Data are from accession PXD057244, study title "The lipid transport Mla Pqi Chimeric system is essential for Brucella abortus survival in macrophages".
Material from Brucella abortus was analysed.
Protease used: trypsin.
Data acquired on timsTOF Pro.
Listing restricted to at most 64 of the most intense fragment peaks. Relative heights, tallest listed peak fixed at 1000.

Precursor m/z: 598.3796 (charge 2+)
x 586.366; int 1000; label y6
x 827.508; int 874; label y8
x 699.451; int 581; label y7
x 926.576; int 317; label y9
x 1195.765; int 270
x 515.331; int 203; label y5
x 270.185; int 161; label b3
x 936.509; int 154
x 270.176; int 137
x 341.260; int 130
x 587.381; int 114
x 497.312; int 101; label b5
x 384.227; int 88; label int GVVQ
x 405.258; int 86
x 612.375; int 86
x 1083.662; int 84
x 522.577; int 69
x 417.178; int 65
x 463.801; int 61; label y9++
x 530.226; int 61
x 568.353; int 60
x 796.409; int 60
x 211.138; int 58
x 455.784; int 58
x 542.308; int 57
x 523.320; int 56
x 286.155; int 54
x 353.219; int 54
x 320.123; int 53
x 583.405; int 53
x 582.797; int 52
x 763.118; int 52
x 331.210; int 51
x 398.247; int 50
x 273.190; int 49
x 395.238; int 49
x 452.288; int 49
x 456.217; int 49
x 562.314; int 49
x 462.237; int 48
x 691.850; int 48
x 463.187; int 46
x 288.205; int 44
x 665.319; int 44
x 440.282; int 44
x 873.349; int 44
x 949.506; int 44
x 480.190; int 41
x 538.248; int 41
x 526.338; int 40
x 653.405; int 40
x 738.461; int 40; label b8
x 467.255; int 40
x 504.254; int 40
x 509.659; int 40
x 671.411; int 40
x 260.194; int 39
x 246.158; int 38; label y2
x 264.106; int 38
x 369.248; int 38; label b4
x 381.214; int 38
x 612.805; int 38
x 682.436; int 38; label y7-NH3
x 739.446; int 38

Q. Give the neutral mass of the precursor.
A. The value is 1194.745 Da, the product of (m/z − 1.00728) and 2.

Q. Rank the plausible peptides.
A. IGVVQIAGLVAR 0.99